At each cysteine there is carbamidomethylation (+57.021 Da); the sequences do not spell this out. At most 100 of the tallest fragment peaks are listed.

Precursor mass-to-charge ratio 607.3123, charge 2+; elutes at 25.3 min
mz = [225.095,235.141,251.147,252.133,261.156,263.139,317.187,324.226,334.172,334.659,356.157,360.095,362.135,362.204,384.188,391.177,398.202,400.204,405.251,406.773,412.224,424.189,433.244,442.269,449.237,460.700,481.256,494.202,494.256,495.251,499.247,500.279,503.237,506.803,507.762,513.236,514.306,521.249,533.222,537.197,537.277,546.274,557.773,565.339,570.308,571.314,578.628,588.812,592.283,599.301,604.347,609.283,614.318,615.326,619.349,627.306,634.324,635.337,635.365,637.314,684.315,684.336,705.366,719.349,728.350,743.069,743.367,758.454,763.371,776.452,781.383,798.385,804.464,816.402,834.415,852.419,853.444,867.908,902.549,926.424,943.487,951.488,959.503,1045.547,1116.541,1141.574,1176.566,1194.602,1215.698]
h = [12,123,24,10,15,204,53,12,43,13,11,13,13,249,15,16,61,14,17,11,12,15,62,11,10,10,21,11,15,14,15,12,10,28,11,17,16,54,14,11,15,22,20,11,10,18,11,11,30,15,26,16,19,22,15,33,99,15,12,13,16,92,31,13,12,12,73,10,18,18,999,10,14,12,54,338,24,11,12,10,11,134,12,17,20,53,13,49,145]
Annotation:
235.141 a2
263.139 b2
362.204 b3
384.188 int. PGGAT
398.202 y3
405.251 a4
433.244 b4
499.247 y4
521.249 int. PGGATH
627.306 y6
684.336 y7
763.371 y8-H2O
781.383 y8
834.415 y9-H2O
852.419 y9
951.488 y10
Best candidate: VYVAPGGATHLE
Estimated confidence: firm
Modified residues: none
Formula: C55H84N14O17
Precursor mass error: -3.2 ppm
Matched intensity: 62%
Organism: Caulobacter vibrioides
Neutral mass: 1212.610 Da
Residues the ladder does not order: V1-Y2, G7-A8, H10-E12

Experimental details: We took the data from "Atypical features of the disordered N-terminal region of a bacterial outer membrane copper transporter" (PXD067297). Taxon: Caulobacter vibrioides NA1000. Periplasmic/OM extraction with Zwittergent, FASP digestion with trypsin or trypsin/Glu-C, nanoElute C18 column, timsTOF Pro PASEF, Mascot search. Experimental condition: strain: NA1000; medium: PYE. Digestion protease: trypsin. Data were collected on timsTOF Pro.